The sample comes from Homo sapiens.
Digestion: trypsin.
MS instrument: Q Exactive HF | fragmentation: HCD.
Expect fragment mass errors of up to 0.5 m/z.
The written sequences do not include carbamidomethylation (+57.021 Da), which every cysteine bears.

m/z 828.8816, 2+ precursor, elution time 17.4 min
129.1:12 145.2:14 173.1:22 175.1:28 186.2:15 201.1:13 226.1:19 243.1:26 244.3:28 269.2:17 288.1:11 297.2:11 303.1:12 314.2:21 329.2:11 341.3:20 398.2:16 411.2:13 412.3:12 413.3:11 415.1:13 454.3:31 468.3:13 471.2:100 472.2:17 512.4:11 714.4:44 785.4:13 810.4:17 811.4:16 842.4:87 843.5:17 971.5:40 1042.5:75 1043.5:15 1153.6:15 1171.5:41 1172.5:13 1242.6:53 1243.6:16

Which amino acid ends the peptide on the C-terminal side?
R (arginine).

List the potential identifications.
1. TAGGQAEAEGAGGEPGAAR [0.99]

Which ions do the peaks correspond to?
145.2 -> a2, 173.1 -> b2, 175.1 -> y1, 269.2 -> b4-H2O, 398.2 -> b5-NH3, 415.1 -> b5, 468.3 -> b6-H2O, 471.2 -> y5, 472.2 -> y5 isotope, 714.4 -> y8, 785.4 -> y9, 842.4 -> y10, 843.5 -> y10 isotope, 971.5 -> y11, 1042.5 -> y12, 1043.5 -> y12 isotope, 1153.6 -> y13-H2O, 1171.5 -> y13, 1172.5 -> y13 isotope, 1242.6 -> y14, 1243.6 -> y14 isotope

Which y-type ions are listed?
y1, y5, y8, y9, y10, y11, y12, y13 and y14.

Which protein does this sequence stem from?
Nucleotide sugar transporter SLC35D2 (SLC35D2, Q76EJ3), residues 2 to 20.

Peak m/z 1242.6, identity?
The signal at m/z 1242.6 is annotated y14: the last 14 residues (AEAEGAGGEPGAAR), charge 1+.